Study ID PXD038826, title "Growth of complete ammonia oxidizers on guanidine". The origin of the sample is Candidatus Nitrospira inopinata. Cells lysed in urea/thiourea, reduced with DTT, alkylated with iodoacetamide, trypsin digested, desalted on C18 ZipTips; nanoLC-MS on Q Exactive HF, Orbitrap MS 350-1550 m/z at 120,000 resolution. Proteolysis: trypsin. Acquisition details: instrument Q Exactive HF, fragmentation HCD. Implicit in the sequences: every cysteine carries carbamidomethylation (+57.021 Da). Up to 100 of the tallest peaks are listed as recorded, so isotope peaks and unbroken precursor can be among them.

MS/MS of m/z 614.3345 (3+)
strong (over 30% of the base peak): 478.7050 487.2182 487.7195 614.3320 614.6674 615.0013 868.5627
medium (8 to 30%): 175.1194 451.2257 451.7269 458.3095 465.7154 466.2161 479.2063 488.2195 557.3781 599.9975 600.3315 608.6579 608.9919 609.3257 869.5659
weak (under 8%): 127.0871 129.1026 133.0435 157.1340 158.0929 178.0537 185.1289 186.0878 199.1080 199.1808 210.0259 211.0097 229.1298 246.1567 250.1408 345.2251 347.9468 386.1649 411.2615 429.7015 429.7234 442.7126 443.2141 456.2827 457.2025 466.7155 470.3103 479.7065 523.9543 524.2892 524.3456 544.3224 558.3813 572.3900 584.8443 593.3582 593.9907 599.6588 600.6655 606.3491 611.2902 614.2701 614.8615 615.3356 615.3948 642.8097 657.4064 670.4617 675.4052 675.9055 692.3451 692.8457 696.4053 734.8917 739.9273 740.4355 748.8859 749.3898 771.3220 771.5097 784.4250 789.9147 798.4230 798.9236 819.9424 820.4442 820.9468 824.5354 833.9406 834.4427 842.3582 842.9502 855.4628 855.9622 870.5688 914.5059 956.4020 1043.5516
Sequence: [Carbamyl]-AACEARRDPTLVIVAR - highly likely, 85%
Mods: carbamylation on the N-terminus
Elemental formula: C76H133N27O24S
Calculated monoisotopic mass: 1839.9737 Da
Mass error: +4.3 ppm
Protein match: Methylisocitrate lyase (prpB, A0A0S4KU05)
Species: Candidatus Nitrospira
Annotation:
imm C(cam)	133.0435
a_2+	158.0929
y_1+	175.1194
b_2+	186.0878
int. PT	199.1080
y_2-NH3+	229.1298
y_2+	246.1567
y_3+	345.2251
int. PTLV	411.2615
b_7++	429.7015
y_4+	458.3095
b_8-NH3++	478.7050
b_8-NH3++ isotope	479.2063
b_8-NH3++ 2nd isotope	479.7065
b_8++	487.2182
b_8++ isotope	487.7195
b_8++ 2nd isotope	488.2195
int. PTLVI	524.3456
y_5+	557.3781
y_5+ isotope	558.3813
p-NH3+++	608.6579
p-NH3+++ isotope	608.9919
p-NH3+++ 2nd isotope	609.3257
p+++	614.3320
p+++ isotope	614.6674
p+++ 2nd isotope	615.0013
p+++ 3rd isotope	615.3356
b_11++	642.8097
y_6+	670.4617
y_12-NH3++	675.4052
y_12-NH3++ isotope	675.9055
b_12++	692.3451
b_12++ isotope	692.8457
y_13-NH3++	739.9273
y_13-NH3++ isotope	740.4355
b_13++	748.8859
b_13++ isotope	749.3898
y_7+	771.5097
b_14-NH3++	789.9147
b_14++	798.4230
b_14++ isotope	798.9236
y_14-NH3++	819.9424
y_14-NH3++ isotope	820.4442
y_14-NH3++ 2nd isotope	820.9468
b_15++	833.9406
b_15++ isotope	834.4427
y_15-NH3++	855.4628
y_15-NH3++ isotope	855.9622
y_8+	868.5627
y_8+ isotope	869.5659
y_8+ 2nd isotope	870.5688
b_8-NH3+	956.4020